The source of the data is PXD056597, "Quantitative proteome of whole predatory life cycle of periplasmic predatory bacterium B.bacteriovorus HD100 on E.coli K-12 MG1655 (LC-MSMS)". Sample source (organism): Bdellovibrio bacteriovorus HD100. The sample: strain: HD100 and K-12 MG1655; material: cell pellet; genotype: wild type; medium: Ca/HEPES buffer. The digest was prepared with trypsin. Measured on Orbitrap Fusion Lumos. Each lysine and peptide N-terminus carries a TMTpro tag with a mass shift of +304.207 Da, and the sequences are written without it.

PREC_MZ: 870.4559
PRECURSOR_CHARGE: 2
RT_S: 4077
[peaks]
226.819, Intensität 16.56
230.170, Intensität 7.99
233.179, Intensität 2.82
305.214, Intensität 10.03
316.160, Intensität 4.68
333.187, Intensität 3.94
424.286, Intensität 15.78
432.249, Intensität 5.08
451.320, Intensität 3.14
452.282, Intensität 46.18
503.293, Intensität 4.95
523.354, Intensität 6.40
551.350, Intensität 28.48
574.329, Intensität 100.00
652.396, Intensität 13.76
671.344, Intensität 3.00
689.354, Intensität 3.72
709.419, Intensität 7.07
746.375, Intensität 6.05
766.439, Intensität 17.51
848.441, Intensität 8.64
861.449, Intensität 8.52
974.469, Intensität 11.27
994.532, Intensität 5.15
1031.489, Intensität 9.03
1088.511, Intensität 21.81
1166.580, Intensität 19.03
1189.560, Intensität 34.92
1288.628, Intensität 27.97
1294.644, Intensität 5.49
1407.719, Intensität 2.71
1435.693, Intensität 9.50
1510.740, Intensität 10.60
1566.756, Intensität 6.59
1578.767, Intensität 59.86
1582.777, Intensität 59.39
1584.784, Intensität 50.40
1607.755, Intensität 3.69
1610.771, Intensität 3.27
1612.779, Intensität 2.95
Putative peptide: FVTGGPMGDAGLTGR
Confidence in the match: 99%
Mods: only the fixed ones; Calculated monoisotopic mass: 1738.8997 Da; Bond coverage: 11 of 14; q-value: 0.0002; Source protein: S-adenosylmethionine synthase (metK, Q6MPK2); Position in protein: 231-245; Measured neutral mass: 1738.897 Da; Residues whose order the peaks leave open: P6-M7, T13-R15
Labelled peaks: 574.329: y6, 452.282: b1, 1189.560: y13, 551.350: b2, 1288.628: y14, 1088.511: y12, 1166.580: b9, 766.439: b5, 424.286: a1, 652.396: b3, 974.469: y10, 305.214: intact tag, 1031.489: y11, 861.449: precursor-H2O++, 709.419: b4, 523.354: a2, 746.375: y8, 1294.644: b11, 994.532: b7, 503.293: y5, 316.160: y3-NH3, 333.187: y3, 689.354: y7, 671.344: y7-H2O, 1407.719: b12